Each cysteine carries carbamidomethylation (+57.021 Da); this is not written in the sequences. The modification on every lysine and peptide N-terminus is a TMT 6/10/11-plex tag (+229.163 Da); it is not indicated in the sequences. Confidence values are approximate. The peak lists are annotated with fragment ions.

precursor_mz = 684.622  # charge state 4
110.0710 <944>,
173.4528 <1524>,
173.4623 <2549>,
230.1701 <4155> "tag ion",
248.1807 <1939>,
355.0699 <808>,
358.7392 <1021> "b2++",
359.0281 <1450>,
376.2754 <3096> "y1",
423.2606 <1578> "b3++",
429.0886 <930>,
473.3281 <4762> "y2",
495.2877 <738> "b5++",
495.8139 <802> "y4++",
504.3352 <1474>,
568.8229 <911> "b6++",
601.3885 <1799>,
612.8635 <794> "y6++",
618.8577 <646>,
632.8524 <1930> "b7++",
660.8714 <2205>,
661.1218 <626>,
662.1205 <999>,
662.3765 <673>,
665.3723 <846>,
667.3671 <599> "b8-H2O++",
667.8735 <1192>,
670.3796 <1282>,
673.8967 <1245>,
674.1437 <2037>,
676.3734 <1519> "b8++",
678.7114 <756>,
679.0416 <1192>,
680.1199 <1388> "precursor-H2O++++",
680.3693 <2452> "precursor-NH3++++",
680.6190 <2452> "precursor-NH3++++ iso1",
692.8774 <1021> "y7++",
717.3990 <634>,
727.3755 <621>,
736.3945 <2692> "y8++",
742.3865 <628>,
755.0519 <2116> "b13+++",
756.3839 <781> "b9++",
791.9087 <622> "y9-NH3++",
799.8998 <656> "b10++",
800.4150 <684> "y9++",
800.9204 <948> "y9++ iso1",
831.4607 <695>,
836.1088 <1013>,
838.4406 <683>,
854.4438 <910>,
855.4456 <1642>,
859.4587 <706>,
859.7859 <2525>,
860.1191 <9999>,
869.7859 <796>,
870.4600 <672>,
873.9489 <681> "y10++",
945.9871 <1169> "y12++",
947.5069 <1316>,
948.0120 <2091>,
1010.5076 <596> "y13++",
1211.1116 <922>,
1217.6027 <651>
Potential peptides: {"KEEGSFQSCSFCKPK": 0.99}
Mods: only the fixed ones; Calculated monoisotopic mass: 2734.4594 Da; Cleavages seen: 11 of 14; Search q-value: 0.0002; Organism: Homo sapiens

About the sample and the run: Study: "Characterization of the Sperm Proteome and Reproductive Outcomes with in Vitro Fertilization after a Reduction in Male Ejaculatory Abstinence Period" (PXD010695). The specimen is from Homo sapiens. Enzyme used for proteolysis: trypsin. The instrument in this experiment was Orbitrap Fusion; ions were fragmented by HCD.